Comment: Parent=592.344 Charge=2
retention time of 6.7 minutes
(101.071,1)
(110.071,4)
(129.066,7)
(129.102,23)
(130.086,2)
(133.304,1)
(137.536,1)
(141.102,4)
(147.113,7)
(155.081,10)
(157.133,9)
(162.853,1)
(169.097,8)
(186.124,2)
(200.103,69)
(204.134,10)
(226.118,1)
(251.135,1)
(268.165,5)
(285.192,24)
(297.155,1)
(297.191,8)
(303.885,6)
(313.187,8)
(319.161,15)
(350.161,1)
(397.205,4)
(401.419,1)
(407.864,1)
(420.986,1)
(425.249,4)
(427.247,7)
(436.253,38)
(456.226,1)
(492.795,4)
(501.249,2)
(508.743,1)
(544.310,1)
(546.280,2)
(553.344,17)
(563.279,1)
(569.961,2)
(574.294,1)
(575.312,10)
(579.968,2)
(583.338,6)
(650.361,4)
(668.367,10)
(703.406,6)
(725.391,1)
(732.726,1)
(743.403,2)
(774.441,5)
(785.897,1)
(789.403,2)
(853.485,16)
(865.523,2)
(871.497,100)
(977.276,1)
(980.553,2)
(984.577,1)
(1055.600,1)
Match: GAAIPAKGAKN(+0.98)GK, confident
Modifications: deamidation on N11
Theoretical neutral mass: 1182.6721 Da
Matched intensity: 77%
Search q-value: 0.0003
Taxon: Homo sapiens
Fragment annotation: [(147.113, "y1"), (204.134, "y2"), (319.161, "y3"), (575.312, "y6"), (703.406, "y7"), (774.441, "y8"), (871.497, "y9"), (436.253, "y9(2+)"), (984.577, "y10"), (492.795, "y10(2+)"), (129.066, "b2"), (200.103, "b3"), (313.187, "b4"), (865.523, "b10"), (980.553, "b11"), (129.102, "y1-H2O"), (130.086, "y1-NH3"), (186.124, "y2-H2O"), (101.071, "a2"), (285.192, "a4"), (583.338, "parent-H2O(2+)"), (141.102, "internal-PA-CO"), (169.097, "internal-PA"), (297.191, "internal-PAK"), (425.249, "internal-PAKGA"), (553.344, "internal-PAKGAK")]

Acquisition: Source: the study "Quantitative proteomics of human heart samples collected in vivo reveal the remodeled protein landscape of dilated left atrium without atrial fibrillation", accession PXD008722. Sample organism: Homo sapiens. Sample conditions: material: right atrium biopsy; clinical group: mitral valve regurgitation; fraction: 12. Digestion of the proteins employed trypsin. Acquisition: HCD on Q Exactive.